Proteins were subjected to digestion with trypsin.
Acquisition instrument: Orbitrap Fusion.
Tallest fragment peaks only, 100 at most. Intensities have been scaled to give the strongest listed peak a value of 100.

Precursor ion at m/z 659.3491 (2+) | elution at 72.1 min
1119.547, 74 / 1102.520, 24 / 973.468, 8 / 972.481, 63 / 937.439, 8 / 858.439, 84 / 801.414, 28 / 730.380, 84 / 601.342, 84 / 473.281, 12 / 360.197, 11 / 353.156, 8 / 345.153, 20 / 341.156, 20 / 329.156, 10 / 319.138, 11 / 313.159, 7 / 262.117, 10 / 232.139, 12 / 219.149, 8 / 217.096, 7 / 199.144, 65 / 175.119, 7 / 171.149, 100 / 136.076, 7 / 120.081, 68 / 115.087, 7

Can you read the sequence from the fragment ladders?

Precursor m/z = 659.3491, charge = 2+, neutral mass = 1316.684 Da.

y ions read from the C-terminal end; the starting point is water plus a proton (19.018):
y1 175.119: +156.101 = R
y2 232.139: +57.020 = G
y3 360.197: +128.058 = Q
y4 473.281: +113.084 = L/I
y? 601.342: +128.061 = possibly Q, or A + G
y? 730.380: +129.038 = E
y? 801.414: +71.034 = A
y? 858.439: +57.025 = G
y? 972.481: +114.042 = N
y? 1119.547: +147.066 = F
What is left from the last y ion to MH+: 198.14 = perhaps V + V

Result: [198.14 Da]FNGAE[128.061 Da]LQGR, incomplete where a mass is shown. L stands for leucine or isoleucine, which have the same mass.

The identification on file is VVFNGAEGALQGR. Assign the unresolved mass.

198.14 = VV (calculated 198.137)
128.061 = GA (calculated 128.059)
Whole peptide: calculated 1316.684 Da, measured 1316.684.

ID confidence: 0.99
Peaks accounted for:
ion	m/z
a2	171.149
y9	858.439
y7	730.380
y6	601.342
y11	1119.547
imm. F	120.081
b2	199.144
y10	972.481
y8	801.414
y11-NH3	1102.520
y4	473.281
y2	232.139
int(FNG)	319.138
y3	360.197
int(FN)	262.117
y1	175.119